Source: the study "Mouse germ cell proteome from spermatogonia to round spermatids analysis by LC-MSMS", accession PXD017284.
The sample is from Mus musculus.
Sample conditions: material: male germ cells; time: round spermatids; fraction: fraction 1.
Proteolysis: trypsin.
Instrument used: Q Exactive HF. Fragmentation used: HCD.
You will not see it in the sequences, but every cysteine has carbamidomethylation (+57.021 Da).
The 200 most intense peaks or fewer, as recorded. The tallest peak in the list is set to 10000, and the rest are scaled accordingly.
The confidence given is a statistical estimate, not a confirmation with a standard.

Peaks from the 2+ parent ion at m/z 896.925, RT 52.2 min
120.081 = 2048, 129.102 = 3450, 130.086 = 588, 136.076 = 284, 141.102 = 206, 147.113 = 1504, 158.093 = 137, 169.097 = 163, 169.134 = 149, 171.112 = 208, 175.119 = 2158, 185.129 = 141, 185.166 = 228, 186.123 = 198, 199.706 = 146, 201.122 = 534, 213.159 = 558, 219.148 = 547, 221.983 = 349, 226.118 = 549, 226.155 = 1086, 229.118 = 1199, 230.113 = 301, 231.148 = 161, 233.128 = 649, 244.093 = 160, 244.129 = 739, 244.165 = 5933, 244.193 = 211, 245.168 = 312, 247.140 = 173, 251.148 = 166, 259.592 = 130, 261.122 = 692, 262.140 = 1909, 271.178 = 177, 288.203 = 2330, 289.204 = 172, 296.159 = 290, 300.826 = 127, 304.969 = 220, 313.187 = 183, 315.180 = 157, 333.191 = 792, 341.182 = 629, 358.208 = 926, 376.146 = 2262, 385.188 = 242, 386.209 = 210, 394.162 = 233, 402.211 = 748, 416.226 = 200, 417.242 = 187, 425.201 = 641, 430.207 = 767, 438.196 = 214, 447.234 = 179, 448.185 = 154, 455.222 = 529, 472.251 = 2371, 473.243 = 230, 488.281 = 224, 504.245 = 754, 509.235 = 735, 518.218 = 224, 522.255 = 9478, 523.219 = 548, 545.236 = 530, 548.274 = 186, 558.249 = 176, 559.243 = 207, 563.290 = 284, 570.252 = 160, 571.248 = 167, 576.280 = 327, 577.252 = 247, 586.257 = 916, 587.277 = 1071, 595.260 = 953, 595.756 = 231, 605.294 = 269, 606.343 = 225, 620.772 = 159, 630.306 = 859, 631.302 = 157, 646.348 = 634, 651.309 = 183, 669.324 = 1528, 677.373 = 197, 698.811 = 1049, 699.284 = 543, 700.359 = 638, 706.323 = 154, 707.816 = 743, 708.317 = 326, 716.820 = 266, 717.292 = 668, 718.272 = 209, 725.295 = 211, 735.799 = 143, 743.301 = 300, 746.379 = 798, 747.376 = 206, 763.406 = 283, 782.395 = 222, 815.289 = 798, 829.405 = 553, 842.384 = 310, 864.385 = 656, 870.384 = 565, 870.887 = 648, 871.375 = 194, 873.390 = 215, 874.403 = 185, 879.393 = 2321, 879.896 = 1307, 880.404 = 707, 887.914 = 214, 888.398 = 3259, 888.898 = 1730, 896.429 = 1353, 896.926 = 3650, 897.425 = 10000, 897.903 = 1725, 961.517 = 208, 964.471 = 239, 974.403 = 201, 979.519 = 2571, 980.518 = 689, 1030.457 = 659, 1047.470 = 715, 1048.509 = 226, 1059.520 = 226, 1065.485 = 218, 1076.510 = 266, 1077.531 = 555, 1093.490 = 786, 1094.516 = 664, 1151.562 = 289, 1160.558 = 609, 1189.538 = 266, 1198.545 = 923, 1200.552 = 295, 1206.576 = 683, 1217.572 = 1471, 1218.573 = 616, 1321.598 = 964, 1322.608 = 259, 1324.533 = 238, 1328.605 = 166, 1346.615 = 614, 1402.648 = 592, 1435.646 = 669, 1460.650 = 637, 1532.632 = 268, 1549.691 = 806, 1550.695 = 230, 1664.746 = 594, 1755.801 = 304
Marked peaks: immonium F 120.081, y1-H2O 129.102, y1-NH3 130.086, y1 147.113, b2-NH3 169.097, b2 186.123, y2-H2O 226.155, y2 244.165, y2+i 245.168, b3-H2O 315.180, b3 333.191, y3-NH3 341.182, y3 358.208, b4-NH3 430.207, b4 447.234, int(GFNE) 448.185, y4-NH3 455.222, y4 472.251, b5-NH3 559.243, y5-NH3 570.252, b5 576.280, y5 587.277, y6 700.359, b7 746.379, b7+i 747.376, y7 829.405, p-H2O(2+) 887.914, p(2+) 896.926, y8-NH3 1030.457, y8 1047.470, b9 1093.490, y9 1160.558, b10-NH3 1189.538, y10-NH3 1200.552, b10 1206.576, y10 1217.572, y10+i 1218.573, b11 1321.598, b11+i 1322.608, y11-H2O 1328.605, y11 1346.615, b12 1435.646, y12 1460.650, b13 1549.691, b13+i 1550.695, y14 1664.746
Proposed peptides:
#1 KGFNEGLW(diox)EIDNNPK 0.90
PTMs: dioxidation on W8; Intensity explained: 33%; Protein match: PC4 and SFRS1-interacting protein (Psip1, Q99JF8); Location: 75-89; Organism: Mus musculus